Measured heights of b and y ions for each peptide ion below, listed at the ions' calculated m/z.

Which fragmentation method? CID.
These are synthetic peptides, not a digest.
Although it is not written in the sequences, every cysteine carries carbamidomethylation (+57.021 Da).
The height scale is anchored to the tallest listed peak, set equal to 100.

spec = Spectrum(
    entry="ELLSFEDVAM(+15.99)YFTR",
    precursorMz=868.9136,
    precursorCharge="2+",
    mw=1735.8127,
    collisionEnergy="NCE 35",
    peaks=[(276.167, 11, "y2"), (356.218, 3, "b3"), (423.235, 24, "y3"), (443.250, 3, "b4"), (574.258, 1, "y9++"), (586.298, 54, "y4"), (590.318, 6, "b5"), (647.792, 5, "y10++"), (691.308, 14, "y11++"), (719.361, 10, "b6"), (733.334, 49, "y5"), (747.850, 32, "y12++"), (804.371, 100, "y6"), (834.388, 9, "b7"), (903.439, 24, "y7"), (933.456, 21, "b8"), (1004.494, 13, "b9"), (1018.466, 56, "y8"), (1147.509, 66, "y9"), (1151.529, 20, "b10"), (1294.577, 33, "y10"), (1314.592, 13, "b11"), (1381.609, 44, "y11"), (1461.661, 15, "b12"), (1494.693, 6, "y12"), (1562.708, 6, "b13")]
)

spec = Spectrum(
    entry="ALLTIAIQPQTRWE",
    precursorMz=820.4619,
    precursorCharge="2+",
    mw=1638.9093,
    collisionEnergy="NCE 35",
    peaks=[(298.213, 2, "b3"), (334.140, 11, "y2"), (399.260, 7, "b4"), (490.241, 17, "y3"), (512.344, 11, "b5"), (583.381, 29, "b6"), (591.289, 19, "y4"), (653.896, 12, "b12++"), (671.859, 7, "y11++"), (696.465, 35, "b7"), (719.347, 5, "y5"), (728.401, 8, "y12++"), (746.935, 40, "b13++"), (816.400, 4, "y6"), (824.524, 6, "b8"), (921.577, 2, "b9"), (944.458, 100, "y7"), (1049.635, 8, "b10"), (1057.542, 46, "y8"), (1128.580, 56, "y9"), (1150.683, 10, "b11"), (1241.664, 8, "y10"), (1306.784, 32, "b12"), (1342.711, 4, "y11")]
)

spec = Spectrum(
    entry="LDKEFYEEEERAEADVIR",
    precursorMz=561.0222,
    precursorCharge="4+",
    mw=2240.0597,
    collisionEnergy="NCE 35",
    peaks=[(175.119, 1, "y1"), (229.118, 6, "b2"), (251.653, 1, "y4++"), (287.171, 3, "y5++"), (288.203, 8, "y2"), (357.213, 3, "b3"), (387.271, 11, "y3"), (396.539, 1, "y10+++"), (398.697, 11, "b6++"), (439.553, 3, "y11+++"), (463.219, 16, "b7++"), (465.262, 9, "y8++"), (482.567, 8, "y12+++"), (486.256, 4, "b4"), (490.225, 4, "b11+++"), (502.298, 13, "y4"), (513.904, 8, "b12+++"), (527.740, 11, "b8++"), (536.922, 16, "y13+++"), (573.336, 12, "y5"), (580.597, 5, "b14+++"), (585.944, 9, "y14+++"), (592.261, 7, "b9++"), (594.304, 43, "y10++"), (618.939, 3, "b15+++"), (628.958, 2, "y15+++"), (633.324, 12, "b5"), (651.962, 2, "b16+++"), (656.783, 2, "b10++"), (658.826, 70, "y11++"), (671.657, 85, "y16+++"), (689.657, 2, "b17+++"), (702.378, 2, "y6"), (709.999, 100, "y17+++"), (723.347, 64, "y12++"), (734.833, 3, "b11++"), (770.352, 4, "b12++"), (773.415, 1, "y7"), (796.388, 16, "b6"), (804.879, 6, "y13++"), (834.873, 14, "b13++"), (870.392, 4, "b14++"), (878.413, 1, "y14++"), (925.430, 10, "b7"), (927.905, 6, "b15++"), (942.934, 2, "y15++"), (1054.473, 2, "b8")]
)

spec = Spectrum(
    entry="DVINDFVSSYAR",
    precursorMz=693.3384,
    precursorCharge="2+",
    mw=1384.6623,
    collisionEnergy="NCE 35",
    peaks=[(215.103, 7, "b2"), (246.156, 7, "y2"), (328.187, 11, "b3"), (409.219, 16, "y3"), (442.230, 8, "b4"), (472.727, 2, "y8++"), (496.251, 30, "y4"), (529.749, 3, "y9++"), (557.257, 16, "b5"), (583.283, 100, "y5"), (586.291, 65, "y10++"), (635.825, 8, "y11++"), (682.352, 23, "y6"), (704.325, 10, "b6"), (803.393, 42, "b7"), (829.420, 31, "y7"), (890.425, 18, "b8"), (944.447, 27, "y8"), (977.457, 7, "b9"), (1058.490, 65, "y9"), (1140.521, 10, "b10"), (1171.574, 15, "y10"), (1211.558, 6, "b11")]
)

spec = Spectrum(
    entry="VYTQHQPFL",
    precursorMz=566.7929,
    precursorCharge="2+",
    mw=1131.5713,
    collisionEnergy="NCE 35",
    peaks=[(263.139, 20, "b2"), (279.170, 8, "y2"), (364.187, 6, "b3"), (376.223, 31, "y3"), (427.711, 10, "b7++"), (435.727, 22, "y7++"), (492.245, 53, "b4"), (501.246, 100, "b8++"), (504.282, 6, "y4"), (517.259, 16, "y8++"), (629.304, 8, "b5"), (641.341, 12, "y5"), (757.363, 39, "b6"), (769.399, 8, "y6"), (854.416, 6, "b7"), (870.447, 75, "y7"), (1001.484, 8, "b8"), (1033.510, 4, "y8")]
)

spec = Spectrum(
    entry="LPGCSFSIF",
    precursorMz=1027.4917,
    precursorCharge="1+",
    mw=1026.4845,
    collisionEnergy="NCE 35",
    peaks=[(428.196, 6, "b4"), (513.271, 1, "y4"), (515.228, 5, "b5"), (600.303, 2, "y5"), (662.297, 18, "b6"), (749.329, 35, "b7"), (760.333, 2, "y6"), (817.355, 7, "y7"), (862.413, 100, "b8"), (914.408, 35, "y8")]
)

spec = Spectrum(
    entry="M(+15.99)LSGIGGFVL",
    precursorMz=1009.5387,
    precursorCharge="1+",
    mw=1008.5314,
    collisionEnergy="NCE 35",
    peaks=[(378.239, 2, "y3"), (405.180, 3, "b4"), (492.282, 2, "y5"), (518.264, 17, "b5"), (575.286, 5, "b6"), (605.366, 4, "y6"), (632.307, 8, "b7"), (662.387, 12, "y7"), (749.419, 17, "y8"), (779.376, 45, "b8"), (878.444, 100, "b9")]
)

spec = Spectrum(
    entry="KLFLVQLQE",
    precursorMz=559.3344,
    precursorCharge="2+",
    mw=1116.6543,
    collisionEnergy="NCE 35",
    peaks=[(242.186, 8, "b2"), (276.119, 10, "y2"), (389.203, 22, "y3"), (421.779, 6, "b7++"), (485.808, 50, "b8++"), (502.339, 23, "b4"), (517.262, 75, "y4"), (601.407, 100, "b5"), (616.330, 16, "y5"), (729.414, 31, "y6"), (842.550, 28, "b7"), (876.483, 5, "y7"), (970.608, 45, "b8")]
)

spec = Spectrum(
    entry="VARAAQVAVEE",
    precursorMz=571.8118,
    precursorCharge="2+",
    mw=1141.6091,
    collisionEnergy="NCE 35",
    peaks=[(277.103, 22, "y2"), (327.214, 2, "b3"), (376.171, 13, "y3"), (384.230, 16, "b8++"), (398.251, 4, "b4"), (433.764, 27, "b9++"), (447.209, 18, "y4"), (469.288, 7, "b5"), (498.285, 80, "b10++"), (522.278, 7, "y10++"), (546.277, 11, "y5"), (597.347, 11, "b6"), (674.336, 4, "y6"), (696.415, 31, "b7"), (767.452, 31, "b8"), (866.521, 100, "b9"), (995.563, 11, "b10")]
)